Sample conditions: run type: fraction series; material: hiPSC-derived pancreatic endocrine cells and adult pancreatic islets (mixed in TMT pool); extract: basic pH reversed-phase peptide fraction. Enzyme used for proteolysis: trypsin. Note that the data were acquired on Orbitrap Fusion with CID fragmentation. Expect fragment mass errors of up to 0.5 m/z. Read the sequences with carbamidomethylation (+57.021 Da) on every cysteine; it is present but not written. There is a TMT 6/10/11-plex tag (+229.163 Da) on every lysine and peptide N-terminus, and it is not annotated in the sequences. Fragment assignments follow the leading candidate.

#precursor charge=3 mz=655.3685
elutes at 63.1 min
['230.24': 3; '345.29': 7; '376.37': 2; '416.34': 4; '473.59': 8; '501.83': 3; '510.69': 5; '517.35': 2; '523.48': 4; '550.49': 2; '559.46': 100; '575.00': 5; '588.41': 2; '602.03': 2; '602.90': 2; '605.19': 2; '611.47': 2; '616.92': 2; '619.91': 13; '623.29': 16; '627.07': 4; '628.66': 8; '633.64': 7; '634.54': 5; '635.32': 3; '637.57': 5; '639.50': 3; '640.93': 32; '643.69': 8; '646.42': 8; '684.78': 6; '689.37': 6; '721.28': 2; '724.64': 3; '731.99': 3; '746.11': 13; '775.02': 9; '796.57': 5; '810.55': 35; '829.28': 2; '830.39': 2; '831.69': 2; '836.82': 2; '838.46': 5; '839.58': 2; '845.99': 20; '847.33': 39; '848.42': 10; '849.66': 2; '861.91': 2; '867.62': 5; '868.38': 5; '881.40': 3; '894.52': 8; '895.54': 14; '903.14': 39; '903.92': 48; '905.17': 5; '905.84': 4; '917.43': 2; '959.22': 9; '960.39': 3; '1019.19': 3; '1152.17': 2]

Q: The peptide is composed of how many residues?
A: Peptide length = 14 residues.

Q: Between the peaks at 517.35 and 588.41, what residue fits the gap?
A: Measured gap 71.06 versus residue mass 71.04: a match to alanine (A).

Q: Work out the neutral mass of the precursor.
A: Take the m/z, subtract 1.00728, multiply what remains by 3, and you get 1963.084 Da.

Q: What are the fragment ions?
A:
| m/z | ion |
|---|---|
| 345.29 | y3 |
| 416.34 | b2 |
| 517.35 | b3 |
| 559.46 | b7++ |
| 588.41 | b4 |
| 640.93 | b8++ |
| 724.64 | y11++ |
| 746.11 | b10++ |
| 775.02 | y12++ |
| 810.55 | b11++ |
| 845.99 | b12++ |
| 847.33 | y7 |
| 848.42 | y7 iso1 |
| 895.54 | b13++ |

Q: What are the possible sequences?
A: GETAKGDYPLEAVR (almost certain, 99%)

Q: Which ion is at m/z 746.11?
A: The peak at m/z 746.11 is the ion b10++, which here means the first 10 residues (GETAKGDYPL), charge 2+.

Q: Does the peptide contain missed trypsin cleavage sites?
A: The sequence shows 1: after K5.